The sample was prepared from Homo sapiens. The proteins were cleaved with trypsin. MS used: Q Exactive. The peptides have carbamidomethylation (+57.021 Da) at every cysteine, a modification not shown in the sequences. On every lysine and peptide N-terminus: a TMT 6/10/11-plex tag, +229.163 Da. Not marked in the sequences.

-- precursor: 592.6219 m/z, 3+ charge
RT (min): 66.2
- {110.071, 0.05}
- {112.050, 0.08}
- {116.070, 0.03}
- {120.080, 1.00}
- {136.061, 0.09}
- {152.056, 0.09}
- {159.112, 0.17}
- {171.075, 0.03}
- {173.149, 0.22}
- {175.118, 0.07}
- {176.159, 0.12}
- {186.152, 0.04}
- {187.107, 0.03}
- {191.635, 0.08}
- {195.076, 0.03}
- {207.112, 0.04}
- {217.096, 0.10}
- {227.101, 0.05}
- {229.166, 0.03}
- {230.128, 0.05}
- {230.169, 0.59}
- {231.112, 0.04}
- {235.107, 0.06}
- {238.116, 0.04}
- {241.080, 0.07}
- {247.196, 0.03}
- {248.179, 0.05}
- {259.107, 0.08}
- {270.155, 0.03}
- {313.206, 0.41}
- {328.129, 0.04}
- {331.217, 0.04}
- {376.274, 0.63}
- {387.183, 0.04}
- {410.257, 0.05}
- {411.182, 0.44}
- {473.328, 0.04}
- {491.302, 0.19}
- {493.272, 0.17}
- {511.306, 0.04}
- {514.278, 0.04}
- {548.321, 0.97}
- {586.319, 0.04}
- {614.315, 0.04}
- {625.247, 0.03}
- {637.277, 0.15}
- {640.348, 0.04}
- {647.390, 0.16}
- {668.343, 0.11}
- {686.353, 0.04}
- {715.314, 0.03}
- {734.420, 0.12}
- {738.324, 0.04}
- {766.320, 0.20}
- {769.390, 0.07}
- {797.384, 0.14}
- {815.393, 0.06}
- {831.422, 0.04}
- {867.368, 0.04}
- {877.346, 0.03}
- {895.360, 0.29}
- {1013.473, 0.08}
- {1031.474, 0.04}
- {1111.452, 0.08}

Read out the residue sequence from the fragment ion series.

The precursor ion at m/z 592.6219 carries charge 3+, so its neutral mass is 1774.844 Da.

We read the y series from the C-terminus, starting from water plus a proton (19.018):
y1 376.274: +357.256 = K(+229.16)
y2 491.302: +115.028 = D
y3 548.321: +57.019 = G
y4 647.390: +99.069 = V
y5 734.420: +87.030 = S
What remains between the final y ion and the whole peptide (MH+)? 1041.43 = an unassigned stretch

The b ladder begins at 1.007 (a proton) and is read from the N-terminus:
b1 411.182: +410.175 = T(+79.97) with the terminal +229.16
b3 637.277: +226.095 = a gap that fits E + P (order open)
b4 766.320: +129.043 = E
b5 895.360: +129.040 = E

From b 895.360, y 734.420 and the neutral mass: 147.08 = F

These singly charged ions give only part of the sequence: T[+79.9663][226.095]EEFSVGDK.

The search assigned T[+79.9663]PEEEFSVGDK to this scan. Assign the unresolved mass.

226.095: PE, 226.095 by calculation
Peptide mass: 1774.843 Da (calculated).

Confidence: confident
Fragment ions: y1 (376.274); y2 (491.302); y3 (548.321); y4 (647.390); y5 (734.420); b1 (411.182); b3 (637.277); b4 (766.320); b5 (895.360); b2-H3PO4 (410.257); b4-H3PO4 (668.343); b5-H3PO4 (797.384); b5-H2O (877.346); b7-H3PO4 (1031.474); b7-H2O (1111.452); a4 (738.324); a5 (867.368); internal SV-CO (159.112); internal SV (187.107); internal FS-CO (207.112); internal FS-H2O (217.096); internal PE (227.101); internal FS (235.107); Imm-F (120.080); whole tag (230.169)